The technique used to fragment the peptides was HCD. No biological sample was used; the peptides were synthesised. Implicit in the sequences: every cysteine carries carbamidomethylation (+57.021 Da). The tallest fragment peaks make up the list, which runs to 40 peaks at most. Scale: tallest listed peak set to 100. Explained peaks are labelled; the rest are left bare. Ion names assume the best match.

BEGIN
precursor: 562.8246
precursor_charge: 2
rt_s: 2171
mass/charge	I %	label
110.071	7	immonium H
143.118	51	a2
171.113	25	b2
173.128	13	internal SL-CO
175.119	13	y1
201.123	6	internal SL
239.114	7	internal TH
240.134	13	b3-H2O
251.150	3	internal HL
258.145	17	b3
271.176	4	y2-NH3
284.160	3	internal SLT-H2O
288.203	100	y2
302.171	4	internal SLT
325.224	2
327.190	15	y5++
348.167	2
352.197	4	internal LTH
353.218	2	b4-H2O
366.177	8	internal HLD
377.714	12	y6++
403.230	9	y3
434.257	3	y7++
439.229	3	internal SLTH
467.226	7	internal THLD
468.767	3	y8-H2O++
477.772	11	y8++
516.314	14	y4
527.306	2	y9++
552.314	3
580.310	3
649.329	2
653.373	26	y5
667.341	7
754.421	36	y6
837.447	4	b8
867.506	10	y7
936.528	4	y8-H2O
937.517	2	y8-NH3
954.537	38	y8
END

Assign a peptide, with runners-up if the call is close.
AVSLTHLDLR (99%)

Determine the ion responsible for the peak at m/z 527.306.
m/z: 527.306 | Ion: y9++ | Description: the last 9 residues (VSLTHLDLR), charge 2+

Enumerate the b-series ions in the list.
b2, b3 and b8.

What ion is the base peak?
The identity of the m/z 288.203 peak is y2: the last 2 residues (LR), charge 1+.

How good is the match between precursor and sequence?
Against the calculated m/z of 562.8248, the error is -0.3 ppm.